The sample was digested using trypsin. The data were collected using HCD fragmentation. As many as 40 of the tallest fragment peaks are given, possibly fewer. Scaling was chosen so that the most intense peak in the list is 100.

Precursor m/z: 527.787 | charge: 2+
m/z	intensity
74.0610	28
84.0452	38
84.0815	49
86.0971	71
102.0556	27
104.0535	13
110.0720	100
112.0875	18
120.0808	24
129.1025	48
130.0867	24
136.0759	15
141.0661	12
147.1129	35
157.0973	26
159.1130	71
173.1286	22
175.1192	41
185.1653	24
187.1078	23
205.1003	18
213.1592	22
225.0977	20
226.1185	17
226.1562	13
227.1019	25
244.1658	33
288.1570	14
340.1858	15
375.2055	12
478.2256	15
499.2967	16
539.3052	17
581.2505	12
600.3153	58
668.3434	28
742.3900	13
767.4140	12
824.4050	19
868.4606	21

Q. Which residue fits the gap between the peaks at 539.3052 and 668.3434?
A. The gap amounts to 129.0382; the matching residue is glutamate (E) at residue mass 129.0426.

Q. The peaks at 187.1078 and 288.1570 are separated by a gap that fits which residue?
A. That is a gap of 101.0492, so it matches threonine (T) (residue mass 101.0477).

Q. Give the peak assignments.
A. {"110.0720": "Imm-H", "86.0971": "Imm-L/I", "159.1130": "a2", "175.1192": "y1", "84.0452": "Imm-E-H2O", "74.0610": "Imm-T", "668.3434": "y5", "102.0556": "Imm-E", "187.1078": "b2", "868.4606": "y7", "112.0875": "Imm-R-NH3", "539.3052": "y4", "288.1570": "b3", "767.4140": "y6", "375.2055": "y6-H2O^2"}

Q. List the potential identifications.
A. SVTVEHINR 0.99

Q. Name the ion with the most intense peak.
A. m/z 110.0720 is assigned as Imm-H, that is, the immonium ion of histidine.

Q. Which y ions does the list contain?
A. y1, y4, y5, y6 and y7.